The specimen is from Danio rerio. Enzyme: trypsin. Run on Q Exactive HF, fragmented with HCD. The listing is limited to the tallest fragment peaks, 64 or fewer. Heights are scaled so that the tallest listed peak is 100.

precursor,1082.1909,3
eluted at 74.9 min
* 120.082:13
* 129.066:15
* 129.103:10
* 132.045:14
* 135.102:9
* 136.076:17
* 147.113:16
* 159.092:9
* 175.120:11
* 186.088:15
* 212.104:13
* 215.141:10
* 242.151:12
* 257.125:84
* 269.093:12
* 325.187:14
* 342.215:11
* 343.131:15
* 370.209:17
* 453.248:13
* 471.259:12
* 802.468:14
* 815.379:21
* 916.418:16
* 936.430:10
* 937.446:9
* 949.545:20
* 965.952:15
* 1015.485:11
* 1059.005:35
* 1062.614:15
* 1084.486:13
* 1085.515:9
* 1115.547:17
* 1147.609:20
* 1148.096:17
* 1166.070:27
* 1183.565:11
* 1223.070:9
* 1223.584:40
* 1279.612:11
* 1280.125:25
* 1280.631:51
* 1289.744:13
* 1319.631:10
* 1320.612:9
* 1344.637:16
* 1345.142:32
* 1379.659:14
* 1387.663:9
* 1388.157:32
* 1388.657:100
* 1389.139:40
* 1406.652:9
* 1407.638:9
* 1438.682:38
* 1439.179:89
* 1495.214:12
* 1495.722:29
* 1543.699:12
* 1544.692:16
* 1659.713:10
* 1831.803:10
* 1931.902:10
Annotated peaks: y1 +R (175.120), y8 (936.430), y11 +HVF (1319.631), y12 +S (1406.652), y13 +H (1543.699), y22++ (1223.070), y23++ +L (1279.612), y25++ +SE (1387.663), b2 +AG (129.066), b3 +Q (257.125), b4 +L (370.209), b5 +T (471.259), y12-H2O (1388.657), b5-H2O (453.248), b26-NH3++ (1320.612), a4 (342.215), immonium F (120.082), immonium Y (136.076), y13 isotope (1544.692)
Best candidate: AGQLTSELDTLSVVTADHSHVFSFGGYSYR, probability 0.90
PTMs: none
Elemental formula: C144H214N38O48
Calculated monoisotopic mass: 3243.5473 Da
Precursor error: +1.1 ppm
Explained intensity: 30%
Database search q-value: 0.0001
Protein: Intestinal-type alkaline phosphatase isoform X1 (alpi.2, A0AC58IF05)
Protein's organism: Danio rerio
Residues the ladder does not order: A1-G2, S6-E7, D9-D17, H20-F22, S23-Y29